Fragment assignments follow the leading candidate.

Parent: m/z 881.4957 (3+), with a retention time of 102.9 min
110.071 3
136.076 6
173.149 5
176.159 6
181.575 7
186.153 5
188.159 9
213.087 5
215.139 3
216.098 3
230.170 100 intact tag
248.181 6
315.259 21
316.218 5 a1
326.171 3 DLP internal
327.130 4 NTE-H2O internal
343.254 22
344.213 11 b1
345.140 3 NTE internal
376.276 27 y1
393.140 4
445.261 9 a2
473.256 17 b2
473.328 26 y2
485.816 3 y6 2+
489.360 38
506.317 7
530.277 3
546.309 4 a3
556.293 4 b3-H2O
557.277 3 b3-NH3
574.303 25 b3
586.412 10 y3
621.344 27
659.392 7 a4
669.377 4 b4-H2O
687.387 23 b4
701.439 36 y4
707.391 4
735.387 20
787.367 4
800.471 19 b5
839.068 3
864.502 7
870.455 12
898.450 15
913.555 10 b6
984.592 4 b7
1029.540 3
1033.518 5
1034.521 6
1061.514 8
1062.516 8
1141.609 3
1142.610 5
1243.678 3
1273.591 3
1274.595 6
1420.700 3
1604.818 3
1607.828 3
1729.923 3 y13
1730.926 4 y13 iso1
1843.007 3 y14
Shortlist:
- [+229.1629]-NETIILANTENTELRDLPK[+229.1629] 99%
Theoretical neutral mass: 2641.4692 Da
Precursor error: -1.5 ppm
Matched intensity: 54%
Backbone bonds with an ion: 12 of 18
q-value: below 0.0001
From protein: Twinfilin-1 (Twf1, Q91YR1)
Location: 209-227
Observed mass: 2641.465 Da
Order not fixed by the main ion series: N8-E13, L14-R15
Apparently also in the isolation window: [+229.1629]-IYDNYYPDLK[+229.1629] (2+, m/z 881.48): y2 489.360, b2 506.317, b3 621.344, b4 735.387, y5 864.502, b5 898.450, b6 1061.514, y7 1141.609, b8 1273.591

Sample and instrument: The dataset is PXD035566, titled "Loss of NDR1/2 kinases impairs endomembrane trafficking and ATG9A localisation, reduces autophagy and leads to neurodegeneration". Derived from Mus musculus. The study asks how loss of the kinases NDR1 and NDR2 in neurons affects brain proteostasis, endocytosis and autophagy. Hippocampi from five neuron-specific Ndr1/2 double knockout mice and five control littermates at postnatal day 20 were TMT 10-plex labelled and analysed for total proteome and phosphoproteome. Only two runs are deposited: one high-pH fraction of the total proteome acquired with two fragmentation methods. The sample: strain: C57BL/6J background; material: hippocampus; time: postnatal day 20; extract: total proteome (phospho-enrichment flow-through), high-pH reversed-phase fraction; tmt mix: 5 control and 5 Ndr1/2 double knockout hippocampi; fraction: high-pH fraction 4. Proteolysis: trypsin. Instrument = Orbitrap Eclipse; fragmentation = HCD.